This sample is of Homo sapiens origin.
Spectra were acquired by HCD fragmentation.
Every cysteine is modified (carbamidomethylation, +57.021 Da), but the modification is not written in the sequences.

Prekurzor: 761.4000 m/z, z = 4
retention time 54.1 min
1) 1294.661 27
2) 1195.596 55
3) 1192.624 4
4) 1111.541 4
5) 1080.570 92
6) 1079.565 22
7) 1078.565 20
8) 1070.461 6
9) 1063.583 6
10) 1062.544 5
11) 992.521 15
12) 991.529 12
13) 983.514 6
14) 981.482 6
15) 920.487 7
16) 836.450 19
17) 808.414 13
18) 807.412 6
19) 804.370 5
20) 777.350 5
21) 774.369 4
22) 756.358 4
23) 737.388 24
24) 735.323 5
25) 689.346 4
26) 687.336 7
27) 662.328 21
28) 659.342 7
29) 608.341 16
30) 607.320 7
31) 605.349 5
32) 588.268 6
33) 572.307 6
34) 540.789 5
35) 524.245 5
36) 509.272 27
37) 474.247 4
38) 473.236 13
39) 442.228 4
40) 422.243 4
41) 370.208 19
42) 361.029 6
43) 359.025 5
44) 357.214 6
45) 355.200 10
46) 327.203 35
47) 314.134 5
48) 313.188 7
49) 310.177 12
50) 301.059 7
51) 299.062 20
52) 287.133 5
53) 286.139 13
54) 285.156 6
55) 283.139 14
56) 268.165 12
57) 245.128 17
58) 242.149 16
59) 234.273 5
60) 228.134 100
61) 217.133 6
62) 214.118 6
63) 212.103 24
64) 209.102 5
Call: NVKQIFGFESN[Deamidated]KKNLVDPFVEVSFAGK (doubtful) / NVKQ[Deamidated]IFGFESNKKNLVDPFVEVSFAGK (doubtful) / NVKQIFGFESNKKN[Deamidated]LVDPFVEVSFAGK (doubtful) / N[Deamidated]VKQIFGFESNKKNLVDPFVEVSFAGK (doubtful)
Organism: Homo sapiens
Precursor neutral mass: 3041.571 Da
Interpreted peaks for the first candidate:
1) 1294.661 27 y12+
2) 1195.596 55 y11+
3) 1192.624 4 n/a
4) 1111.541 4 n/a
5) 1080.570 92 y10+
6) 1079.565 22 n/a
7) 1078.565 20 n/a
8) 1070.461 6 n/a
9) 1063.583 6 n/a
10) 1062.544 5 y10-H2O+
11) 992.521 15 n/a
12) 991.529 12 n/a
13) 983.514 6 y9+
14) 981.482 6 n/a
15) 920.487 7 n/a
16) 836.450 19 y8+
17) 808.414 13 n/a
18) 807.412 6 n/a
19) 804.370 5 n/a
20) 777.350 5 n/a
21) 774.369 4 n/a
22) 756.358 4 n/a
23) 737.388 24 y7+
24) 735.323 5 n/a
25) 689.346 4 n/a
26) 687.336 7 n/a
27) 662.328 21 n/a
28) 659.342 7 PFVEVS internal
29) 608.341 16 y6+
30) 607.320 7 n/a
31) 605.349 5 n/a
32) 588.268 6 n/a
33) 572.307 6 PFVEV internal
34) 540.789 5 y10++
35) 524.245 5 n/a
36) 509.272 27 y5+
37) 474.247 4 n/a
38) 473.236 13 PFVE internal
39) 442.228 4 NLVD internal
40) 422.243 4 y4+
41) 370.208 19 n/a
42) 361.029 6 n/a
43) 359.025 5 n/a
44) 357.214 6 n/a
45) 355.200 10 n/a
46) 327.203 35 NLV internal
47) 314.134 5 n/a
48) 313.188 7 n/a
49) 310.177 12 n/a
50) 301.059 7 n/a
51) 299.062 20 n/a
52) 287.133 5 n/a
53) 286.139 13 n/a
54) 285.156 6 n/a
55) 283.139 14 n/a
56) 268.165 12 n/a
57) 245.128 17 n/a
58) 242.149 16 n/a
59) 234.273 5 n/a
60) 228.134 100 n/a
61) 217.133 6 n/a
62) 214.118 6 b2+
63) 212.103 24 n/a
64) 209.102 5 n/a